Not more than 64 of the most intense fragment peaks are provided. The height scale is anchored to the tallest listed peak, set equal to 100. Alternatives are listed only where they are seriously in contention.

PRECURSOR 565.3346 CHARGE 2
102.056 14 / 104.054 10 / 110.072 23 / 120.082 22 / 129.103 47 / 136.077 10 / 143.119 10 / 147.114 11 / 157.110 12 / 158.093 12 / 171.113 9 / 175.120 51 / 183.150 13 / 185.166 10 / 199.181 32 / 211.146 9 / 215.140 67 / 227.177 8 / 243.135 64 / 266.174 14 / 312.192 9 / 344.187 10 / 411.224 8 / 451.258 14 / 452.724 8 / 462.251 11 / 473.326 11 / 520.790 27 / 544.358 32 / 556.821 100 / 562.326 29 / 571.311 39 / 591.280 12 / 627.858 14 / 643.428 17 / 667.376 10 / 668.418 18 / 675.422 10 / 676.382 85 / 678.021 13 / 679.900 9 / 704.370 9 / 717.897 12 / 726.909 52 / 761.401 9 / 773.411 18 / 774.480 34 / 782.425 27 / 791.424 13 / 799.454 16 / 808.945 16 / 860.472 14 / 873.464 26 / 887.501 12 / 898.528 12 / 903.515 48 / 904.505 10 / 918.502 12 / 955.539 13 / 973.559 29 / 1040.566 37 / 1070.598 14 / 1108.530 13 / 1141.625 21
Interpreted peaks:
175.12	y1 +R
462.25	y4 +MVG
591.28	y5 +E
704.37	y6 +L
761.40	y7 +G
860.47	y8 +V
973.56	y9 +L
668.42	b6
799.45	b7 +M
898.53	b8 +V
955.54	b9 +G
157.11	y1-H2O
158.09	y1-NH3
782.43	b7-NH3
556.82	prec-NH3++
102.06	Imm-E
104.05	Imm-M
Sequence: RLVGLEMVGR
Confidence: 0.99
Close rivals: n/a
Intensity explained: 26%
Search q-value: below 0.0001
Neutral mass: 1128.655 Da
Stretches of unproven order: none

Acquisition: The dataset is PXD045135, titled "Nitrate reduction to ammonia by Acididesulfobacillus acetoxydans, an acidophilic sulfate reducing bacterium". The specimen is from Acididesulfobacillus acetoxydans. Recorded for this sample: strain: DSM 29876; material: cells; medium: anoxic basal medium with glycerol and yeast extract; time: mid-exponential phase; treatment: sulfate as electron acceptor (20 mM sulfate). Cleavage enzyme: trypsin. MS instrument: Orbitrap Exploris 480 | fragmentation: HCD.